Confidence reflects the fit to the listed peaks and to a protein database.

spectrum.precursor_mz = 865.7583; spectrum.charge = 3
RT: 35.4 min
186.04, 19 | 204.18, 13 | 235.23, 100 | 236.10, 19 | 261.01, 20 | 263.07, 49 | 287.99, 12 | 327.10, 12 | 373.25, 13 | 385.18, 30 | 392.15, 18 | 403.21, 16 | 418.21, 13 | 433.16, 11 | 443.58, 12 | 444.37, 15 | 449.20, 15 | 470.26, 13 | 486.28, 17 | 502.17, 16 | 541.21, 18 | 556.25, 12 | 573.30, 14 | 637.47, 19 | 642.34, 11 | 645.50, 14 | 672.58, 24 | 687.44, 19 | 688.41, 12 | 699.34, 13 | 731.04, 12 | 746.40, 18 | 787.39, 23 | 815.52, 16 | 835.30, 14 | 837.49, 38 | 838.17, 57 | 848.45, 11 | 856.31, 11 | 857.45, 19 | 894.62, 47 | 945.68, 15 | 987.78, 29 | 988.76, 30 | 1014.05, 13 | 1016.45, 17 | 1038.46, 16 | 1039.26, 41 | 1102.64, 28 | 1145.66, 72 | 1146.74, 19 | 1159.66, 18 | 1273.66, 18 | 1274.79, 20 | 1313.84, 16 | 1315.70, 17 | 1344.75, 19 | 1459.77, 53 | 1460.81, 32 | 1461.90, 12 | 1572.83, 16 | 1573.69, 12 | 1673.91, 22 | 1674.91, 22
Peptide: DFEGATGMITIDANGDATKNEAIIK (prob. 99%)
Molecular formula: C110H179N29O41S
Mass error: -0.1 ppm
Share of listed intensity explained: 43%
Measured neutral mass: 2594.253 Da
Residues whose order the peaks leave open: D1-F2, T6-I9, D16-T18, I23-K25
Labelled peaks: 373.25 is y3+, 444.37 is y4+, 573.30 is y5+, 687.44 is y6+, 815.52 is y7+, 1102.64 is y10+, 1159.66 is y11+, 1273.66 is y12+, 637.47 is y12++, 1344.75 is y13+, 1459.77 is y14+, 1572.83 is y15+, 787.39 is y15++, 1673.91 is y16+, 837.49 is y16++, 1038.46 is y20++, 263.07 is b2+, 392.15 is b3+, 449.20 is b4+, 502.17 is b5-H2O+, 235.23 is a2+, 1460.81 is y14+ M+1, 1573.69 is y15+ M+1, 1674.91 is y16+ M+1

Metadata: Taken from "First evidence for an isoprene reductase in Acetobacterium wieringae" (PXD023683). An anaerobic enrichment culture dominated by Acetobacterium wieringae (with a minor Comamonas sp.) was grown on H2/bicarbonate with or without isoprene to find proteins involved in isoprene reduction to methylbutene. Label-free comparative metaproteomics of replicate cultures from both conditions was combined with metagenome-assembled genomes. Recorded for this sample: organism: enrichment culture (Acetobacterium wieringae and Comamonas sp.); material: cells; medium: H2/bicarbonate minimal medium; treatment: no isoprene; time: 10 days. Digestion enzyme: trypsin. Instrument = Orbitrap Fusion Lumos; fragmentation = HCD. Fragment masses are of low resolution, good to about 0.5 m/z.